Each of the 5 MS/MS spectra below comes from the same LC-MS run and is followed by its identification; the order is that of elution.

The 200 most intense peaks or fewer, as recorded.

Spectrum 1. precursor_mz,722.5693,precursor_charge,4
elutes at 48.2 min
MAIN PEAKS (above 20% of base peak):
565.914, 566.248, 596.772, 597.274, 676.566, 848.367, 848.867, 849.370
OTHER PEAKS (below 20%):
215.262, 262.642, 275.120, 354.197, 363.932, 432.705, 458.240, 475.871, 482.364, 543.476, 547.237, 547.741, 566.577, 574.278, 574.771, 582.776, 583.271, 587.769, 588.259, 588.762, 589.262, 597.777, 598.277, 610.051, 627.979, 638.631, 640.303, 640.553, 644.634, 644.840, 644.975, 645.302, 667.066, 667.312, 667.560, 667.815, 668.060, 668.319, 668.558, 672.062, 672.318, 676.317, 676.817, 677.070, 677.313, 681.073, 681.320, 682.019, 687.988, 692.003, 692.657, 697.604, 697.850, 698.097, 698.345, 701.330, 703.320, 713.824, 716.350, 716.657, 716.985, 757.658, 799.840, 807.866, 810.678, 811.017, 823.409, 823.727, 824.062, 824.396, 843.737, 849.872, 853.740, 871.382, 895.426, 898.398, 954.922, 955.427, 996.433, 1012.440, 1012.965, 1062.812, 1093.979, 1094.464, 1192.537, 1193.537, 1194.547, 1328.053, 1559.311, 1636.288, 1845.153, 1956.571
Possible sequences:
1. RGSNASQYDNVPGGESEHGASAEEGPER - highly likely
Error: +2.8 ppm; Cleavages seen: 7 of 27; From protein: USP6 N-terminal-like protein (Usp6nl, Q80XC3); Position in protein: 542-569; Taxon: Mus musculus
Peak assignments:
432.705  b(8)^2
458.240  y(4)
547.237  b(10)^2
547.741  b(10)^2 isotope
565.914  y(17)^3
566.248  y(17)^3 isotope
566.577  y(17)^3 2nd isotope
587.769  b(11)-18^2
588.259  b(11)-17^2
588.762  b(11)-17^2 isotope
589.262  b(11)-17^2 2nd isotope
596.772  b(11)^2
597.274  b(11)^2 isotope
597.777  b(11)^2 2nd isotope
598.277  b(11)^2 3rd isotope
701.330  b(7)
799.840  y(16)^2
810.678  b(24)^3
811.017  b(24)^3 isotope
848.367  y(17)^2
848.867  y(17)^2 isotope
849.370  y(17)^2 2nd isotope
849.872  y(17)^2 3rd isotope
954.922  y(19)^2
955.427  y(19)^2 isotope
1012.440  y(20)^2
1093.979  y(21)^2
1192.537  b(11)
1193.537  b(11) isotope
1194.547  b(11) 2nd isotope

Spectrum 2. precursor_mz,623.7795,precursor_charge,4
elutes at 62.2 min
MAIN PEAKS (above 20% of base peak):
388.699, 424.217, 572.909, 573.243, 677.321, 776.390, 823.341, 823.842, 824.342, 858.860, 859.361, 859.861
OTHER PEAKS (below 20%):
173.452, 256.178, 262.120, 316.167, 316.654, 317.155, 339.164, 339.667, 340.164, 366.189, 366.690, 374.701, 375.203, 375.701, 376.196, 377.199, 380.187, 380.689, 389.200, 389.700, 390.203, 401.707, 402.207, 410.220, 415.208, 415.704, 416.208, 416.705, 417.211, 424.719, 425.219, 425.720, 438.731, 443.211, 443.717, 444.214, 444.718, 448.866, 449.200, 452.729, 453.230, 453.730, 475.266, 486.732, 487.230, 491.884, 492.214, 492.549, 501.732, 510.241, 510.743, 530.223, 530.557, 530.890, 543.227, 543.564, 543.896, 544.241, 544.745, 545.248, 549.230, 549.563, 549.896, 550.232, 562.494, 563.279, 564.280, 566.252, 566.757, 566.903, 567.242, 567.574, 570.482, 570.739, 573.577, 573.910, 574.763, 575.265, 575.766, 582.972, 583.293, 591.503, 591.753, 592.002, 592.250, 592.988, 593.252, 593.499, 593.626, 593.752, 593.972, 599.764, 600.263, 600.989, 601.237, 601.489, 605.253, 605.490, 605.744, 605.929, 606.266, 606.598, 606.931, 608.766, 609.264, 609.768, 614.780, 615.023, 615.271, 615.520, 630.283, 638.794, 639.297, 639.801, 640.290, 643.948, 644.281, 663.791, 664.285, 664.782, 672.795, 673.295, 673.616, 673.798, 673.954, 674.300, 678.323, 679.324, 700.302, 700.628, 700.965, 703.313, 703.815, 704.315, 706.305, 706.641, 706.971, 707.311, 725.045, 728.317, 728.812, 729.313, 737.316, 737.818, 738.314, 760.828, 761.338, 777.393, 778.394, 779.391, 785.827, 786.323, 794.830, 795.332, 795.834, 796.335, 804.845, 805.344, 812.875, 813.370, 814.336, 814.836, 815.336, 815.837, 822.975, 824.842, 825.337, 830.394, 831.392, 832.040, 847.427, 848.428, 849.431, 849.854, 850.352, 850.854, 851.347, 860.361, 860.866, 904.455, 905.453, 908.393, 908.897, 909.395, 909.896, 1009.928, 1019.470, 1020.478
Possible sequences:
1. RVC[Carbamidomethyl]FNVAGDEQEDSGHDTVSNR - almost certain
Error: +4.3 ppm; Cleavages seen: 15 of 21; From protein: Phosphatidylinositol 3,4,5-trisphosphate-dependent Rac exchanger 2 protein (Prex2, Q3LAC4); Position in protein: 1076-1097; Taxon: Mus musculus
Peak assignments:
256.178  b(2)
262.120  internal-FN
339.164  b(5)^2
339.667  b(5)^2 isotope
376.196  y(3)
377.199  y(3) isotope
380.187  b(6)-17^2
380.689  b(6)-17^2 isotope
388.699  b(6)^2
389.200  b(6)^2 isotope
389.700  b(6)^2 2nd isotope
390.203  b(6)^2 3rd isotope
415.208  b(7)-18^2
415.704  b(7)-17^2
416.208  b(3)
417.211  b(3) isotope
424.217  b(7)^2
424.719  b(7)^2 isotope
425.219  b(7)^2 2nd isotope
425.720  b(7)^2 3rd isotope
443.211  y(8)^2
443.717  y(8)^2 isotope
444.214  b(8)-17^2
444.718  b(8)-17^2 isotope
448.866  y(12)^3
449.200  y(12)^3 isotope
452.729  b(8)^2
453.230  b(8)^2 isotope
453.730  b(8)^2 2nd isotope
475.266  y(4)
486.732  y(9)^2
487.230  y(9)^2 isotope
491.884  y(13)^3
492.214  y(13)^3 isotope
492.549  y(13)^3 2nd isotope
501.732  b(9)-17^2
510.241  b(9)^2
510.743  b(9)^2 isotope
530.223  y(14)^3
530.557  y(14)^3 isotope
530.890  y(14)^3 2nd isotope
544.241  y(10)^2
544.745  y(10)^2 isotope
545.248  y(10)^2 2nd isotope
549.230  y(15)^3
549.563  y(15)^3 isotope
549.896  y(15)^3 2nd isotope
550.232  y(15)^3 3rd isotope
563.279  b(4)
564.280  b(4) isotope
566.252  b(10)-17^2
566.757  b(10)-17^2 isotope
572.909  y(16)^3
573.243  y(16)^3 isotope
573.577  y(16)^3 2nd isotope
573.910  y(16)^3 3rd isotope
574.763  b(10)^2
575.265  b(10)^2 isotope
575.766  b(10)^2 2nd isotope
599.764  y(11)-18^2
600.263  y(11)-18^2 isotope
605.929  y(17)^3
606.266  y(17)^3 isotope
606.598  y(17)^3 2nd isotope
606.931  y(17)^3 3rd isotope
608.766  y(11)^2
609.264  y(11)^2 isotope
609.768  y(11)^2 2nd isotope
630.283  b(11)-17^2
638.794  b(11)^2
639.297  b(11)^2 isotope
639.801  b(11)^2 2nd isotope
643.948  y(18)^3
644.281  y(18)^3 isotope
663.791  y(12)-18^2
664.285  y(12)-17^2
664.782  y(12)-17^2 isotope
672.795  y(12)^2
673.295  y(12)^2 isotope
673.798  y(12)^2 2nd isotope
674.300  y(12)^2 3rd isotope
677.321  b(5)
678.323  b(5) isotope
679.324  b(5) 2nd isotope
703.313  b(12)^2
703.815  b(12)^2 isotope
704.315  b(12)^2 2nd isotope
706.305  b(19)^3
706.641  b(19)^3 isotope
706.971  b(19)^3 2nd isotope
707.311  b(19)^3 3rd isotope
728.317  y(13)-18^2
728.812  y(13)-18^2 isotope
729.313  y(13)-18^2 2nd isotope
737.316  y(13)^2
737.818  y(13)^2 isotope
738.314  y(13)^2 2nd isotope
760.828  b(13)^2
776.390  b(6)
777.393  b(6) isotope
778.394  b(6) 2nd isotope
779.391  b(6) 3rd isotope
785.827  y(14)-18^2
786.323  y(14)-18^2 isotope
794.830  y(14)^2
795.332  y(14)^2 isotope
795.834  y(14)^2 2nd isotope
796.335  y(14)^2 3rd isotope
814.336  y(15)-18^2
814.836  y(15)-18^2 isotope
815.336  y(15)-18^2 2nd isotope
815.837  y(15)-18^2 3rd isotope
823.341  y(15)^2
823.842  y(15)^2 isotope
824.342  y(15)^2 2nd isotope
824.842  y(15)^2 3rd isotope
830.394  b(7)-17
831.392  b(7)-17 isotope
847.427  b(7)
848.428  b(7) isotope
849.431  b(7) 2nd isotope
849.854  y(16)-18^2
850.352  y(16)-17^2
850.854  y(16)-17^2 isotope
858.860  y(16)^2
859.361  y(16)^2 isotope
859.861  y(16)^2 2nd isotope
860.361  y(16)^2 3rd isotope
904.455  b(8)
905.453  b(8) isotope
908.393  y(17)^2
908.897  y(17)^2 isotope
909.395  y(17)^2 2nd isotope
909.896  y(17)^2 3rd isotope
1019.470  b(9)
1020.478  b(9) isotope

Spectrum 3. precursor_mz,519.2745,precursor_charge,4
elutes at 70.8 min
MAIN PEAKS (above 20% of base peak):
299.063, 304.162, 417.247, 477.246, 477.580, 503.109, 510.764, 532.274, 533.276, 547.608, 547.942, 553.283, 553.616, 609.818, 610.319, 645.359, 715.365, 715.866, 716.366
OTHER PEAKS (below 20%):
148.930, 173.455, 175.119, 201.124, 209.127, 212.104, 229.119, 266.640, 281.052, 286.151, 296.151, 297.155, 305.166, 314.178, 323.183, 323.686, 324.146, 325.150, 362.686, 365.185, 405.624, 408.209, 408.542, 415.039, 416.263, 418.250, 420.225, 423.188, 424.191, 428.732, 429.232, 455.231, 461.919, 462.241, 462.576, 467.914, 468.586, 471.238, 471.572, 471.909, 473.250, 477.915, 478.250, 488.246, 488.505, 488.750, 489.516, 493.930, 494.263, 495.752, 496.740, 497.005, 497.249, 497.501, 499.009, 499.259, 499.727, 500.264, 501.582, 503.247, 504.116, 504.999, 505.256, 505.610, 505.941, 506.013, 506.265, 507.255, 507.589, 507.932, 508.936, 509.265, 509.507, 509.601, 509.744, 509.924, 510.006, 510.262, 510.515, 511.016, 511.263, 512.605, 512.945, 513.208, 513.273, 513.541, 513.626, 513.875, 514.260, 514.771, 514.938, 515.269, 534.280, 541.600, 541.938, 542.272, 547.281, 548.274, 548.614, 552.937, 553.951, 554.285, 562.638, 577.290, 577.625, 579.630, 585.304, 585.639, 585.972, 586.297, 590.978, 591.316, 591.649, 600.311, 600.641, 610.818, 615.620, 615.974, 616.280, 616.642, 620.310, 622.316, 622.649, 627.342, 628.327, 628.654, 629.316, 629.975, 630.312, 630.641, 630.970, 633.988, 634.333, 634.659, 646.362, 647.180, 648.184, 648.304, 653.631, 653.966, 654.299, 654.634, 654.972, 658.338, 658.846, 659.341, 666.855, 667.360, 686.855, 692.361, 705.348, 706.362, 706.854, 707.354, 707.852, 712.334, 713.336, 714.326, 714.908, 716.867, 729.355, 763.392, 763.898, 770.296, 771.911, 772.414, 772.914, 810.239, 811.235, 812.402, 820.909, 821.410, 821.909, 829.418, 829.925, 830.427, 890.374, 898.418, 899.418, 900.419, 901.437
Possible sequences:
1. VAEQLRHPASEPNLDLER - highly likely
Error: +4.1 ppm; Cleavages seen: 7 of 17; From protein: Microtubule-actin cross-linking factor 1, isoforms 1/2/3/4 (Macf1, Q9QXZ0); Position in protein: 1227-1244; Taxon: Mus musculus
Peak assignments:
175.119  y(1)
201.124  internal-LD-28
209.127  y(3)^2
212.104  internal-PN
229.119  internal-LD
266.640  y(4)^2
286.151  y(2)-18
304.162  y(2)
305.166  y(2) isotope
314.178  y(5)-18^2
323.183  y(5)^2
323.686  y(5)^2 isotope
417.247  y(3)
418.250  y(3) isotope
428.732  y(7)^2
429.232  y(7)^2 isotope
477.246  b(13)^3
477.580  b(13)^3 isotope
477.915  b(13)^3 2nd isotope
478.250  b(13)^3 3rd isotope
514.260  y(4)-18
514.771  precursor-18^4
514.938  b(14)^3
515.269  b(14)^3 isotope
532.274  y(4)
533.276  y(4) isotope
534.280  y(4) 2nd isotope
553.283  b(15)^3
553.616  b(15)^3 isotope
553.951  b(15)^3 2nd isotope
554.285  b(15)^3 3rd isotope
590.978  b(16)^3
591.316  b(16)^3 isotope
591.649  b(16)^3 2nd isotope
609.818  b(11)^2
610.319  b(11)^2 isotope
610.818  b(11)^2 2nd isotope
627.342  y(5)-18
628.327  y(5)-17
633.988  b(17)^3
645.359  y(5)
646.362  y(5) isotope
658.338  b(12)^2
658.846  b(12)^2 isotope
706.362  b(13)-18^2
706.854  b(13)-17^2
707.354  b(13)-17^2 isotope
707.852  b(13)-17^2 2nd isotope
715.365  b(13)^2
715.866  b(13)^2 isotope
716.366  b(13)^2 2nd isotope
716.867  b(13)^2 3rd isotope
763.392  b(14)-17^2
763.898  b(14)-17^2 isotope
771.911  b(14)^2
772.414  b(14)^2 isotope
772.914  b(14)^2 2nd isotope
820.909  b(15)-17^2
821.410  b(15)-17^2 isotope
821.909  b(15)-17^2 2nd isotope
829.418  b(15)^2
829.925  b(15)^2 isotope
830.427  b(15)^2 2nd isotope

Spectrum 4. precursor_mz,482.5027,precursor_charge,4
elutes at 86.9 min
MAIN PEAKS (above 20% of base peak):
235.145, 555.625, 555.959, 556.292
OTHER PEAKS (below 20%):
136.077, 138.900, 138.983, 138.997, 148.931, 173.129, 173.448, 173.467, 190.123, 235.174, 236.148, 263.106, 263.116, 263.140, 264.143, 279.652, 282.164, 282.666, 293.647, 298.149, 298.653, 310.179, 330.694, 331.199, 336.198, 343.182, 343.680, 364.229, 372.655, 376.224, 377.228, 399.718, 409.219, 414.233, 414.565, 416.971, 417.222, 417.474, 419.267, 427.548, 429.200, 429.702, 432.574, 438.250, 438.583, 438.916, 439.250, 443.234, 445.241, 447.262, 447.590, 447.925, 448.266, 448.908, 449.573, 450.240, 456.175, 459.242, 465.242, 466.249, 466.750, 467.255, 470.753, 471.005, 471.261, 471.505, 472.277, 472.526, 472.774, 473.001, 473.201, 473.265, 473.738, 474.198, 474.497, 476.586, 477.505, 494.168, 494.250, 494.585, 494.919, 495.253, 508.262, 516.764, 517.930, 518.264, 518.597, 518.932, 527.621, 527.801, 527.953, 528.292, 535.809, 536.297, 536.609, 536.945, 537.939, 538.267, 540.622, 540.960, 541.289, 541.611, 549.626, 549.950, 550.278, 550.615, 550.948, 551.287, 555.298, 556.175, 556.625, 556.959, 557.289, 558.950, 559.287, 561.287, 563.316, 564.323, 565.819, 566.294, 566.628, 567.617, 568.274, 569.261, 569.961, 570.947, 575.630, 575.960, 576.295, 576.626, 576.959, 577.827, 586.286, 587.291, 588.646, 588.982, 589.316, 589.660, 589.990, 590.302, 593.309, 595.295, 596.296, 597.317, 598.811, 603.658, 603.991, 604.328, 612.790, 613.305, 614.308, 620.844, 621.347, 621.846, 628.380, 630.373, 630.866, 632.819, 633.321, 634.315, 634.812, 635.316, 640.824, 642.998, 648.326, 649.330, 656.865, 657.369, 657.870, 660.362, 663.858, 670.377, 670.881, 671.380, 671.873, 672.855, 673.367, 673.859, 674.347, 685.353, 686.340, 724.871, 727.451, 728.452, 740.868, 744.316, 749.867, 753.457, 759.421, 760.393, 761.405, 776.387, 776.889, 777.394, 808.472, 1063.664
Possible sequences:
1. YVLAGRPLAELC[Carbamidomethyl]DHNAK - highly likely
Error: +1.8 ppm; Cleavages seen: 7 of 16; From protein: GATOR2 complex protein WDR24 (Wdr24, Q8CFJ9); Position in protein: 419-435; Taxon: Mus musculus
Peak assignments:
136.077  Y immonium
235.145  a(2)
236.148  a(2) isotope
263.140  b(2)
264.143  b(2) isotope
330.694  b(6)^2
372.655  y(6)^2
376.224  b(3)
377.228  b(3) isotope
416.971  y(15)^4
417.222  y(15)^4 isotope
417.474  y(15)^4 2nd isotope
419.267  a(4)
429.200  y(7)^2
429.702  y(7)^2 isotope
447.262  b(4)
448.266  b(4) isotope
494.250  y(13)^3
494.585  y(13)^3 isotope
494.919  y(13)^3 2nd isotope
495.253  y(13)^3 3rd isotope
517.930  y(14)^3
518.264  y(14)^3 isotope
518.597  y(14)^3 2nd isotope
518.932  y(14)^3 3rd isotope
535.809  b(10)^2
555.625  y(15)^3
555.959  y(15)^3 isotope
556.292  y(15)^3 2nd isotope
556.625  y(15)^3 3rd isotope
588.646  y(16)^3
588.982  y(16)^3 isotope
589.316  y(16)^3 2nd isotope
634.315  y(11)^2
634.812  y(11)^2 isotope
635.316  y(11)^2 2nd isotope
642.998  precursor^3
740.868  y(13)^2
744.316  y(6)
776.387  y(14)^2
776.889  y(14)^2 isotope
777.394  y(14)^2 2nd isotope

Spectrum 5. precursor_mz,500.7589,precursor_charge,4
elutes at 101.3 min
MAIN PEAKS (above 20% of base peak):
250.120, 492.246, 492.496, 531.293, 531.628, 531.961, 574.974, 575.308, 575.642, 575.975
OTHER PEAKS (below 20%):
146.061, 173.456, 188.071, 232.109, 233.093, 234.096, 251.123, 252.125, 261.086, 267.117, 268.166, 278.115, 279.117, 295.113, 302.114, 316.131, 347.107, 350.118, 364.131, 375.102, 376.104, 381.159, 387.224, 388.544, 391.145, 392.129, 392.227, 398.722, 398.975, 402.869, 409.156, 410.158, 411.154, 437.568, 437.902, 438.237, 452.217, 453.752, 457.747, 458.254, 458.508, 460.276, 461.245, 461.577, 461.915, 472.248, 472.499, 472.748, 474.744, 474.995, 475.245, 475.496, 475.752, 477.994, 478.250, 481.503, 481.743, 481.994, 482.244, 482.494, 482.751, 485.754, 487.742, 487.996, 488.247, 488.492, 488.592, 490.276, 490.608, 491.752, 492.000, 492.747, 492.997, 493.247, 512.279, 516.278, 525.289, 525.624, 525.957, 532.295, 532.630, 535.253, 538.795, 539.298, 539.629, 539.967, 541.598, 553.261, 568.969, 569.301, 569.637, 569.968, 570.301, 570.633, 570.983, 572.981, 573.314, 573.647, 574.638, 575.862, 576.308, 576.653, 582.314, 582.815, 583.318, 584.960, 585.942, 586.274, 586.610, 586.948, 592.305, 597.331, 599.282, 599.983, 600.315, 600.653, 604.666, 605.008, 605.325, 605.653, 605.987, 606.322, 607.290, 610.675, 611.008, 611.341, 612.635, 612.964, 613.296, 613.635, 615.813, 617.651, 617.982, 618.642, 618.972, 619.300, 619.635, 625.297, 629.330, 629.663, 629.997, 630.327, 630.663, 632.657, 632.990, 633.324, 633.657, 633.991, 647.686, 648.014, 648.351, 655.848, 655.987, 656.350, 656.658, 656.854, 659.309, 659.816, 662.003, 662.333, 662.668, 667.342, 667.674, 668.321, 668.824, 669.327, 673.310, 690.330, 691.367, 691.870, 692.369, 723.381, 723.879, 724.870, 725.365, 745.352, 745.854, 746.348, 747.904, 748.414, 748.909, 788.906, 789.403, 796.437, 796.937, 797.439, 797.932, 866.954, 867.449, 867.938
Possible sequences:
1. NYMPLAFSQHTIHVVDK - highly likely
Error: +4.0 ppm; Cleavages seen: 10 of 16; From protein: Dynactin subunit 4 (Dctn4, Q8CBY8); Position in protein: 172-188; Taxon: Mus musculus
Peak assignments:
250.120  a(2)
251.123  a(2) isotope
252.125  a(2) 2nd isotope
261.086  b(2)-17
267.117  internal-YM-28
278.115  b(2)
279.117  b(2) isotope
295.113  internal-YM
381.159  a(3)
388.544  y(10)^3
391.145  b(3)-18
392.129  b(3)-17
398.722  y(14)^4
398.975  y(14)^4 isotope
409.156  b(3)
410.158  b(3) isotope
437.568  y(11)^3
437.902  y(11)^3 isotope
438.237  y(11)^3 2nd isotope
460.276  y(4)
461.245  y(12)^3
461.577  y(12)^3 isotope
461.915  y(12)^3 2nd isotope
472.248  y(16)^4
472.499  y(16)^4 isotope
472.748  y(16)^4 2nd isotope
531.293  y(14)^3
531.628  y(14)^3 isotope
531.961  y(14)^3 2nd isotope
532.295  y(14)^3 3rd isotope
538.795  y(9)^2
574.974  y(15)^3
575.308  y(15)^3 isotope
575.642  y(15)^3 2nd isotope
575.975  y(15)^3 3rd isotope
582.314  y(10)^2
582.815  y(10)^2 isotope
583.318  y(10)^2 2nd isotope
586.274  b(10)-18^2
618.642  b(16)^3
618.972  b(16)^3 isotope
629.330  y(16)^3
629.663  y(16)^3 isotope
629.997  y(16)^3 2nd isotope
630.327  y(16)^3 3rd isotope
655.848  y(11)^2
656.350  y(11)^2 isotope
656.854  y(11)^2 2nd isotope
662.333  a(6)
667.342  precursor^3
667.674  precursor^3 isotope
673.310  b(6)-17
690.330  b(6)
691.367  y(12)^2
691.870  y(12)^2 isotope
692.369  y(12)^2 2nd isotope
747.904  y(13)^2
796.437  y(14)^2
796.937  y(14)^2 isotope
797.439  y(14)^2 2nd isotope

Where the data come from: The sample comes from Mus musculus. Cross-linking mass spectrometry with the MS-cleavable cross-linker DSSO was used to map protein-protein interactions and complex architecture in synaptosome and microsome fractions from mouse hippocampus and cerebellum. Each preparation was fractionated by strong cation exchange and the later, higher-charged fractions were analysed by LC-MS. The sample: run type: fraction series; strain: C57BL/6; material: cerebellum; extract: synaptosome fraction; treatment: DSSO cross-linking; fraction: SCX fraction 19. The sample was digested using trypsin. Instrument: LTQ Orbitrap Elite, CID.